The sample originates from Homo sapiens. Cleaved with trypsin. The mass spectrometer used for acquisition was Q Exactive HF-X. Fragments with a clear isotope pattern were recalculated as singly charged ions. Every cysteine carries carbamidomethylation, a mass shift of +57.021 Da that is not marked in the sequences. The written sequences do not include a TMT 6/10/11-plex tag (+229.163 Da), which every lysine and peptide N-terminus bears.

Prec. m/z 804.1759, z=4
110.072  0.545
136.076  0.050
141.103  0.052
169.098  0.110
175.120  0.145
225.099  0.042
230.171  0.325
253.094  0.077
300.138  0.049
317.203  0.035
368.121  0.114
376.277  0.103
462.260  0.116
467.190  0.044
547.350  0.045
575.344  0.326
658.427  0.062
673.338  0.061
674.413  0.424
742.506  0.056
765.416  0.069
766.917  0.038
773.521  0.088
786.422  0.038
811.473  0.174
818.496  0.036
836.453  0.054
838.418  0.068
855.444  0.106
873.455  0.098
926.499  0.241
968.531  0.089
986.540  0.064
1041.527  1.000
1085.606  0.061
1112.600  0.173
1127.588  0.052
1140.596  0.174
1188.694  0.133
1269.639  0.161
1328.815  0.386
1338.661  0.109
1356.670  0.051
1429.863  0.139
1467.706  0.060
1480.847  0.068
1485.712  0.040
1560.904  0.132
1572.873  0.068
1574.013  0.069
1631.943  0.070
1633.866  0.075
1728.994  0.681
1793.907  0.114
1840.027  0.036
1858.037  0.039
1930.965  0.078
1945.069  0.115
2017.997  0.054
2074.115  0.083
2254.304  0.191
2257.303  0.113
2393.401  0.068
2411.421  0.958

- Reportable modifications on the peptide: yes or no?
  No, none to report.

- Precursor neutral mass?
  3212.674 Da, found by subtracting 1.00728 from the m/z and multiplying the difference by 4.

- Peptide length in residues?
  The peptide has 25 residues.

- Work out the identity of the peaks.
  [(175.120, "y1"), (658.427, "y6"), (1328.815, "y10"), (1429.863, "y11"), (1560.904, "y12"), (1631.943, "y13"), (1728.994, "y14"), (1858.037, "y15"), (1945.069, "y16"), (2074.115, "y17"), (462.260, "b2"), (575.344, "b3"), (674.413, "b4"), (811.473, "b5"), (926.499, "b6"), (1041.527, "b7"), (1140.596, "b8"), (1269.639, "b9"), (1356.670, "b10"), (1485.712, "b11"), (1840.027, "y15-H2O"), (1338.661, "b10-H2O"), (1467.706, "b11-H2O"), (547.350, "a3"), (1112.600, "a8"), (141.103, "internal PA-CO"), (169.098, "internal PA"), (225.099, "internal HD-CO"), (253.094, "internal HD"), (300.138, "internal PAM"), (368.121, "internal HDD"), (467.190, "internal VHDD"), (110.072, "Imm-H"), (230.171, "cleaved tag")]

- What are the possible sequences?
  TMIVHDDVESEPAMTPSKEGTLIVR [confident, 99%]